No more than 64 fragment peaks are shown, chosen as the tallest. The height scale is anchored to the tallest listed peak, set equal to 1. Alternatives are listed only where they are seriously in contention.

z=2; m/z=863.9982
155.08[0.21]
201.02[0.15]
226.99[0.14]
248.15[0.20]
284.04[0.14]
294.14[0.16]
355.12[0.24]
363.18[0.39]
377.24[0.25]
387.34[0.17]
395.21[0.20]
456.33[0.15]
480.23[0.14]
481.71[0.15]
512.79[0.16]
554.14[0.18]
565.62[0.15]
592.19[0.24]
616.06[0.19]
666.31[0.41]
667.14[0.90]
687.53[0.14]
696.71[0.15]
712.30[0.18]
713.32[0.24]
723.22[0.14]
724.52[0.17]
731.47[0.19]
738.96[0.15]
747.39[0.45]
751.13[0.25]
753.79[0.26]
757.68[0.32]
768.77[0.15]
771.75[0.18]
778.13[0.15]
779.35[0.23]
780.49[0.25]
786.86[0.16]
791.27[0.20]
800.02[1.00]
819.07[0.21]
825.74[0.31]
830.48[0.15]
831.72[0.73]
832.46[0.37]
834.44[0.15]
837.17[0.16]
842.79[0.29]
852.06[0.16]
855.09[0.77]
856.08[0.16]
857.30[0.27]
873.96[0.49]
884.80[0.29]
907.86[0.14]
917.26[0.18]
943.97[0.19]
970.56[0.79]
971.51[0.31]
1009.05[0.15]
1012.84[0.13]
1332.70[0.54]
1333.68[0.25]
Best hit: EK[+8.0142]EPEK[+8.0142]PAK[+8.0142]PLTAEK[+8.0142] 0.99
PTMs: a heavy SILAC label on K2, a heavy SILAC label on K6, a heavy SILAC label on K9 and a heavy SILAC label on K15
Theoretical neutral mass: 1725.9818 Da
Precursor mass error: +0.0 ppm
Share of listed intensity explained: 34%
Neutral mass: 1725.982 Da
Order not shown by the fragments: E1-K2, P4-K6, P7-K9, P10-L11
Peak assignments:
mz,ion
155.08,y1+
248.15,b2-H2O+
284.04,y2+
355.12,y3+
377.24,b3-H2O+
395.21,b3+
456.33,y4+
666.31,y6+
667.14,y12++
731.47,y13++
786.86,b14++
855.09,precursor-H2O++
970.56,y9+
971.51,y9+ iso1
1332.70,y12+
1333.68,y12+ iso1

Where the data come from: Organism of origin: Homo sapiens. The instrument in this experiment was Orbitrap Fusion. Fragments were measured at unit resolution, so match them within 0.5 m/z.